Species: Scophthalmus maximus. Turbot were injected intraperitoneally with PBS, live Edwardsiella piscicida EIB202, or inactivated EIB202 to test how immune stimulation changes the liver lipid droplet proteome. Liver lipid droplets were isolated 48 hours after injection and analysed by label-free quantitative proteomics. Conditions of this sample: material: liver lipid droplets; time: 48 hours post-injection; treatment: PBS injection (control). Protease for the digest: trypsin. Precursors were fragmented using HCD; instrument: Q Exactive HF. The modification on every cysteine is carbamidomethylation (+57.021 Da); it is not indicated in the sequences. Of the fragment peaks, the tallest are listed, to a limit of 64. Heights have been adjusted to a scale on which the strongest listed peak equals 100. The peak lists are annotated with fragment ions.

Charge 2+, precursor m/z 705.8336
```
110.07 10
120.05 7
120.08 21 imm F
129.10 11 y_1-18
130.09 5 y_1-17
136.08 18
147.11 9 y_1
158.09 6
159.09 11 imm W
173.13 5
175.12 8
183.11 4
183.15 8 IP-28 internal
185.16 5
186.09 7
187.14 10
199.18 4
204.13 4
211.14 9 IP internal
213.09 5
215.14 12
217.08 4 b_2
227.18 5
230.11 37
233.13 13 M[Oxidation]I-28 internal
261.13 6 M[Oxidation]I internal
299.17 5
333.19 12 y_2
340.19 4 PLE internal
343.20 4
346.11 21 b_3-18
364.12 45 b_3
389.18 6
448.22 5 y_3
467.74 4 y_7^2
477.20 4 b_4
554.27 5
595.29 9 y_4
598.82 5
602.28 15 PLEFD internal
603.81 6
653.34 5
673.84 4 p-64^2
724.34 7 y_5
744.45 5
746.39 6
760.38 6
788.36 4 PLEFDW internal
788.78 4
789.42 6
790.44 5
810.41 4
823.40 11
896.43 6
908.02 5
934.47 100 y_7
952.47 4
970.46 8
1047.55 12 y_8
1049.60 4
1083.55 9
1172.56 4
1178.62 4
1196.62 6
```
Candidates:
  DTM[Oxidation]IPLEFDWK: 0.99
Calculated monoisotopic mass: 1409.6537 Da
Mass error: -0.7 ppm
Bonds covered: 8 of 10
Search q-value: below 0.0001
Order not shown by the fragments: D1-T2, P5-L6